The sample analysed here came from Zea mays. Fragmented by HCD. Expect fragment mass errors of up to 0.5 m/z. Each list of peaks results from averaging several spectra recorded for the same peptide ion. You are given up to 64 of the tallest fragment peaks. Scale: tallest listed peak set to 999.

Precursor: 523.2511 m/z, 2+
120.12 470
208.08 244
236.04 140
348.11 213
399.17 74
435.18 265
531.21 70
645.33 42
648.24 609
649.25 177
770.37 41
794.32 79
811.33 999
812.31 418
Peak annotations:
- y3, 348.11
- y4, 435.18
- y6, 648.24
- y7, 811.33
- y5-H2O, 531.21
- y7-NH3, 794.32
- F immonium, 120.12
- y6 isotope, 649.25
- y7 isotope, 812.31
Peptide: SFYVNSSNK (99%)
Theoretical neutral mass: 1044.4876 Da
Cleavages seen: 4 of 8
Order taken from the database: S1-F2, V4-N5, S7-K9